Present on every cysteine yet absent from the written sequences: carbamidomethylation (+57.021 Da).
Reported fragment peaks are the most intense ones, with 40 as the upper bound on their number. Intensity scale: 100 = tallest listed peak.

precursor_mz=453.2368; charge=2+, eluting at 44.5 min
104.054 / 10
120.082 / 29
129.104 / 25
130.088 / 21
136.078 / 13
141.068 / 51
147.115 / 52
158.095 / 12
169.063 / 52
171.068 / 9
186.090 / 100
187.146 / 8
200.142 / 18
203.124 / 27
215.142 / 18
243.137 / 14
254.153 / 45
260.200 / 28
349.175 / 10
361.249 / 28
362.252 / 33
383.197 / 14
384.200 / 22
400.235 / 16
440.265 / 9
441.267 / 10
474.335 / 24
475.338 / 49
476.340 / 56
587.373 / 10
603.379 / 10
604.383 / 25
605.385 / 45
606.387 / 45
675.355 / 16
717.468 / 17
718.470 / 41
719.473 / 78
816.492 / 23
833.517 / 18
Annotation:
147.115  y1
675.355  y5
130.088  y1-NH3
203.124  a2
104.054  immonium M
Best hit: MVLDNWK - high, 90%
PTMs: none | Calculated mass: 904.4477 Da | Precursor mass error: +12.5 ppm | Intensity explained: 11% | Bonds covered: 2 of 6 | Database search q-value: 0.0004 | Source protein: DUF695 domain-containing protein (RAK27_14285, A0AAW9K513) | Residues: 1-7 | Observed mass: 904.459 Da | Order taken from the database: M1-V2, L3-W6

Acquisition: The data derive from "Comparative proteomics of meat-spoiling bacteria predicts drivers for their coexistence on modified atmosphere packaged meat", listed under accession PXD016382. The protein sample was treated with trypsin for digestion. The instrument was Q Exactive HF-X, and the fragmentation method was HCD.